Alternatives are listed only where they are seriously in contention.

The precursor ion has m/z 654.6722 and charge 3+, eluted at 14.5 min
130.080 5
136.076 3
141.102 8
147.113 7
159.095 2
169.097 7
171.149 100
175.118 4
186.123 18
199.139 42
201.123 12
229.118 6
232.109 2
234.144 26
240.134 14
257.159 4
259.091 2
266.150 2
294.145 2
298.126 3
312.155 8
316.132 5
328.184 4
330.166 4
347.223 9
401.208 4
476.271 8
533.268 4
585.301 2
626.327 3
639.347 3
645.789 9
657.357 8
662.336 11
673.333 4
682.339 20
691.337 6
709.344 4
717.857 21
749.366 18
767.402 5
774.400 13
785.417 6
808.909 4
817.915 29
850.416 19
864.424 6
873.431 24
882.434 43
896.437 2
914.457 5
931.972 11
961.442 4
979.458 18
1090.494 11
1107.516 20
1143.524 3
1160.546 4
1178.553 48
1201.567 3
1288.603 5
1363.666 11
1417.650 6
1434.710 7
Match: VVESLAK(+57.02)AQETSGEEISK 90%
PTMs: carbamidomethylation on K7 | Molecular formula: C82H140N22O33 | Calculated mass: 1960.9953 Da | Share of listed intensity explained: 72% | Protein match: Insulin-like growth factor-binding protein 1 (IGFBP1, P08833) | Position in protein: 183-200 | Observed mass: 1960.995 Da | Order not fixed by the main ion series: G13-E14, E15-I16
Fragment assignments: 147.113 -> y1, 171.149 -> a2, 201.123 -> int(SL), 229.118 -> int(VE), 234.144 -> y2, 257.159 -> int(AK(+57.02)), 259.091 -> int(EE), 312.155 -> int(ESL-H2O), 328.184 -> b3, 330.166 -> int(ESL), 476.271 -> y4, 662.336 -> y6, 673.333 -> y12-H2O²⁺, 682.339 -> y12²⁺, 709.344 -> y13-NH3²⁺, 717.857 -> y13²⁺, 749.366 -> y7, 774.400 -> y14²⁺, 808.909 -> y15-H2O²⁺, 817.915 -> y15²⁺, 850.416 -> y8, 873.431 -> y16-H2O²⁺, 882.434 -> y16²⁺, 931.972 -> y17²⁺, 961.442 -> y9-H2O, 979.458 -> y9, 1090.494 -> y10-NH3, 1107.516 -> y10, 1160.546 -> y11-H2O, 1178.553 -> y11, 1363.666 -> y12, 1434.710 -> y13

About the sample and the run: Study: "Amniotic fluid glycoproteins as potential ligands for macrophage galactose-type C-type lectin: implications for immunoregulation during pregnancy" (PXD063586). The sample analysed here came from Homo sapiens. Peptides were generated by digestion with trypsin. MS/MS acquired on Orbitrap Exploris 480.